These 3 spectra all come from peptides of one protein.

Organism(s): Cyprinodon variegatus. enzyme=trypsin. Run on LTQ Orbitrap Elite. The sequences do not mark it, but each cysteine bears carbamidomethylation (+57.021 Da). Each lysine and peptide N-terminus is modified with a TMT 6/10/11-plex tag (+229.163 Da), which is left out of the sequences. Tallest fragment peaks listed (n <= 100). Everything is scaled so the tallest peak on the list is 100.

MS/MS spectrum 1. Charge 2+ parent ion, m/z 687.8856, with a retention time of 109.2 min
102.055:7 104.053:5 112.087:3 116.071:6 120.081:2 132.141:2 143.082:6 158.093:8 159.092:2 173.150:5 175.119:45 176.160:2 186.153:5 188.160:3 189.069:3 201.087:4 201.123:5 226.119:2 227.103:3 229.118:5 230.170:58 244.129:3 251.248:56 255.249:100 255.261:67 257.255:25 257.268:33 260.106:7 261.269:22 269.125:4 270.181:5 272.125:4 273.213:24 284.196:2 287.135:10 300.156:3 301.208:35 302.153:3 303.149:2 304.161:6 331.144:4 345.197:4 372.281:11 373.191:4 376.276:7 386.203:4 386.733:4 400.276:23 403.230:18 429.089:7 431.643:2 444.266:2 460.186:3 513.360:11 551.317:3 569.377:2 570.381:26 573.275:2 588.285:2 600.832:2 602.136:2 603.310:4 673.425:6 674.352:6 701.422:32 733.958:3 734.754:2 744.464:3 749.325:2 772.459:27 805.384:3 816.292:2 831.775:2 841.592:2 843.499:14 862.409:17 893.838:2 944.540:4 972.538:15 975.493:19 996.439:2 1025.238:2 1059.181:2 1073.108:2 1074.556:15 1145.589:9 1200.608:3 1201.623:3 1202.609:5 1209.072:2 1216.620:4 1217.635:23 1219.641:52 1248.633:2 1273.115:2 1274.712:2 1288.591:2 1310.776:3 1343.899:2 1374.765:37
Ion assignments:
- y1 +R, 175.119
- y2 +E, 304.161
- y3 +V, 403.230
- y5 +AE, 603.310
- y6 +A, 674.352
- y7 +M, 805.384
- y8 +G, 862.409
- y9 +L, 975.493
- y10 +V, 1074.556
- b1 +A, 301.208
- b2 +V, 400.276
- b3 +L, 513.360
- b4 +G, 570.381
- b5 +M, 701.422
- b6 +A, 772.459
- b7 +A, 843.499
- b8 +E, 972.538
- y1-NH3, 158.093
- y2-NH3, 287.135
- y3-NH3, 386.203
- a1, 273.213
- a2, 372.281
- a5, 673.425
- a6, 744.464
- a8, 944.540
- precursor, 1374.765
- internal-GMA, 260.106
- internal-VLG, 270.181
- internal-AAE, 272.125
- internal-AEV, 300.156
- internal-LGM, 302.153
- internal-GMAA, 331.144
- internal-LGMA, 373.191
- E immonium, 102.055
- M immonium, 104.053
- R-NH3 immonium, 112.087
- intact tag, 230.170
Candidates, best first:
1. AVLGMAAEVER - 99%

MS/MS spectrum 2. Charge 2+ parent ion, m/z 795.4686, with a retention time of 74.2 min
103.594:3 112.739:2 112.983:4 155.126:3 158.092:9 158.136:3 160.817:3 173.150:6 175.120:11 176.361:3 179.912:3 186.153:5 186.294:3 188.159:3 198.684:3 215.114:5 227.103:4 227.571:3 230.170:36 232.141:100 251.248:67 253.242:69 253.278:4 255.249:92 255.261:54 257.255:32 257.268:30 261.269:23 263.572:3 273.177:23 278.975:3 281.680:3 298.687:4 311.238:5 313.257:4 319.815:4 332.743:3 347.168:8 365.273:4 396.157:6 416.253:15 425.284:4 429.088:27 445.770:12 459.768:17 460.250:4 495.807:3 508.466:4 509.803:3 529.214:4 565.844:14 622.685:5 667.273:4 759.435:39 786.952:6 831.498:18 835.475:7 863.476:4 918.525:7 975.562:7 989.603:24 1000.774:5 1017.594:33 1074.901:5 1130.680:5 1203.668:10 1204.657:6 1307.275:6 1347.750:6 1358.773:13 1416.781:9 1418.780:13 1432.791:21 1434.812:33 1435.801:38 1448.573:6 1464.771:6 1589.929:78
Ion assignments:
- y1 +R, 175.120
- y2 +G, 232.141
- y3 +D, 347.168
- y4 +I, 460.250
- y7 +SVI, 759.435
- b3 +KED, 831.498
- b4 +S, 918.525
- b5 +V, 1017.594
- b6 +I, 1130.680
- b6^2, 565.844
- b8 +ID, 1358.773
- y1-NH3, 158.092
- y2-NH3, 215.114
- a5, 989.603
- precursor-NH3^2, 786.952
- precursor, 1589.929
- intact tag, 230.170
Candidates, best first:
1. KEDSVIIDGR - 99%

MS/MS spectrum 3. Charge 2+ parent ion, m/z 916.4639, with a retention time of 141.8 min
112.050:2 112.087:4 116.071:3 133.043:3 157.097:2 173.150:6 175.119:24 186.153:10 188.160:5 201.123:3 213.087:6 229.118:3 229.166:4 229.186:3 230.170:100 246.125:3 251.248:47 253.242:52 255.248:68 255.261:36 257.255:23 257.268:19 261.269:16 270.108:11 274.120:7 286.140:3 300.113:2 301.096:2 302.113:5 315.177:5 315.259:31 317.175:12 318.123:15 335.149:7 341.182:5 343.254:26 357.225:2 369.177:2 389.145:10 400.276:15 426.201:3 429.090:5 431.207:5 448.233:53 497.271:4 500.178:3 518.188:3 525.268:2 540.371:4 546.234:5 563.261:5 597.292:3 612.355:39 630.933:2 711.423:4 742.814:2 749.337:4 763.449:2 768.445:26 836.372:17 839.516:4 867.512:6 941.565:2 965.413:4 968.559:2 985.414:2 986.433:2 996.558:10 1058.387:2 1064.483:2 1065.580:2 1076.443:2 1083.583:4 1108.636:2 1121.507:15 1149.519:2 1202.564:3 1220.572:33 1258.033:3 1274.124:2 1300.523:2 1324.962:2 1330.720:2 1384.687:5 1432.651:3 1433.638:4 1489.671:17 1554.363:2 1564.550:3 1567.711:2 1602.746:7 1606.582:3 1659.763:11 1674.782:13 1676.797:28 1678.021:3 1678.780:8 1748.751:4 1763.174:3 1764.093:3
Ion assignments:
- y1 +R, 175.119
- y2 +C, 335.149
- y3 +L, 448.233
- y4 +D, 563.261
- y5 +W, 749.337
- y6 +S, 836.372
- y7 +E, 965.413
- y8 +V, 1064.483
- y9 +G, 1121.507
- y10 +V, 1220.572
- y12 +PD, 1432.651
- y13 +G, 1489.671
- b1 +L, 343.254
- b2 +G, 400.276
- b4 +PD, 612.355
- b5 +V, 711.423
- b6 +G, 768.445
- b7 +V, 867.512
- b8 +E, 996.558
- b9 +S, 1083.583
- b11 +WD, 1384.687
- y2-NH3, 318.123
- y3-NH3, 431.207
- y4-NH3, 546.234
- y10-H2O, 1202.564
- b9-H2O, 1065.580
- a1, 315.259
- a7, 839.516
- a8, 968.559
- internal-GPD, 270.108
- internal-GVE, 286.140
- internal-GPDV, 369.177
- internal-SWD, 389.145
- internal-ESWD, 518.188
- R-NH3 immonium, 112.087
- C(cam) immonium, 133.043
- intact tag, 230.170
Candidates, best first:
1. LGPDVGVESWDLCR - 99%

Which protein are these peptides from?
Glycerate kinase (A0A3Q2CIU7).

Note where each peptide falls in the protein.
KEDSVIIDGR (57-66), AVLGMAAEVER (82-92), LGPDVGVESWDLCR (369-382).

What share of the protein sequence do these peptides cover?
The coverage comes to 35 of 524 residues, or 7%.